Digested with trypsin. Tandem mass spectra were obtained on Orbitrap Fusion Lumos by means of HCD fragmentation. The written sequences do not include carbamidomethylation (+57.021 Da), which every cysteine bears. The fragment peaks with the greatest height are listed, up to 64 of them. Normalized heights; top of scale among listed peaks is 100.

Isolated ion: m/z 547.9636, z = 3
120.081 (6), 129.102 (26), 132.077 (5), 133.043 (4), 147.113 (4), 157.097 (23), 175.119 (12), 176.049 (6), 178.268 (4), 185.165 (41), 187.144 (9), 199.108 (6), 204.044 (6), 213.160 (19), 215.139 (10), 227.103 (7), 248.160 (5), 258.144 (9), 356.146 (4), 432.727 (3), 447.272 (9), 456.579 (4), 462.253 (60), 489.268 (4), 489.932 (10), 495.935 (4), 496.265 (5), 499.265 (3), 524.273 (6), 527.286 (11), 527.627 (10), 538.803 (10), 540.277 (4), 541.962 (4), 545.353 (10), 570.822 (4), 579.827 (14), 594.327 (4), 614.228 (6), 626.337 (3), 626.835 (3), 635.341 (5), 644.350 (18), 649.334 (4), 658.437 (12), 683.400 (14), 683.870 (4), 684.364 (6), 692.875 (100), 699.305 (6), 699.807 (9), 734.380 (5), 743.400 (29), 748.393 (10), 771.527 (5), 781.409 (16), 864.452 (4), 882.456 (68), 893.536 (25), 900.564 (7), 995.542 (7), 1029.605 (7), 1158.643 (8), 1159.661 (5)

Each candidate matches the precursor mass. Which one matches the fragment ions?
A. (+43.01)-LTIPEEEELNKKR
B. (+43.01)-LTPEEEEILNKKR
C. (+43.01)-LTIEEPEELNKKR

B.

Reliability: probable
Matched peaks: 129.102 [a(1)], 157.097 [b(1)], 175.119 [y(1)], 258.144 [b(2)], 356.146 [int(PEE)], 462.253 [y(11)+++], 495.935 [y(12)+++], 496.265 [y(12)+++ 13C], 541.962 [precursor-H2O+++], 545.353 [y(4)], 570.822 [y(9)-H2O++], 579.827 [y(9)++], 614.228 [int(PEEEE)], 635.341 [y(10)-H2O++], 644.350 [y(10)++], 658.437 [y(5)], 683.870 [y(11)-H2O++], 684.364 [y(11)-NH3++], 692.875 [y(11)++], 743.400 [y(12)++], 771.527 [y(6)], 900.564 [y(7)], 1029.605 [y(8)], 1158.643 [y(9)]